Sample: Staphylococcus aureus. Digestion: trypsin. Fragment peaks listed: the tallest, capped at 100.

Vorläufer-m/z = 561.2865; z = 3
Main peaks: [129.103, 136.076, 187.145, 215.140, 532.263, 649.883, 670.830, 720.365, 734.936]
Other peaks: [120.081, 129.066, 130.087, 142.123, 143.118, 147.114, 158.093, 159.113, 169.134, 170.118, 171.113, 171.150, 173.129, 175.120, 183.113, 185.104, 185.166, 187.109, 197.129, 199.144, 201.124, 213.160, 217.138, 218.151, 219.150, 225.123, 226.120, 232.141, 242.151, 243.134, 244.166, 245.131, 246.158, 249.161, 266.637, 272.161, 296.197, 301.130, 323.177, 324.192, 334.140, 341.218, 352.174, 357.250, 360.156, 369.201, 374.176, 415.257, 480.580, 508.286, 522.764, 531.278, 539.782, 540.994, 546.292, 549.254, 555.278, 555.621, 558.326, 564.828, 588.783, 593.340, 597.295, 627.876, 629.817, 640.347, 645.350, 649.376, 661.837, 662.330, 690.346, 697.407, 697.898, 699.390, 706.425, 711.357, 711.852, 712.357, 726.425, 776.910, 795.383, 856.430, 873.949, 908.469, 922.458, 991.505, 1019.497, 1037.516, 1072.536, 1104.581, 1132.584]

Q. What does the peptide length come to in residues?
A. 14 amino acid residues.

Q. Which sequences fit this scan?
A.
1. EIVFDRGGYLYHGR (very high, 99%)

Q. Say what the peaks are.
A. F immonium = 120.081 | Y immonium = 136.076 | y1-17 = 158.093 | y1 = 175.120 | y3(2+) = 185.104 | int(IV-28) = 185.166 | int(IV) = 213.160 | a2 = 215.140 | b2-18 = 225.123 | y2 = 232.141 | b2 = 243.134 | y4(2+) = 266.637 | int(YH) = 301.130 | y5(2+) = 323.177 | b3-18 = 324.192 | y3-17 = 352.174 | y3 = 369.201 | y12(3+) = 480.580 | y4 = 532.263 | y9(2+) = 539.782 | y10-17(2+) = 588.783 | y10(2+) = 597.295 | y5 = 645.350 | y11(2+) = 670.830 | y12-18(2+) = 711.357 | y12-17(2+) = 711.852 | y12-17(2+)+i = 712.357 | y12(2+) = 720.365 | y13(2+) = 776.910 | b8-18 = 856.430 | y8 = 922.458 | b9-18 = 1019.497 | b9 = 1037.516 | b10-18 = 1132.584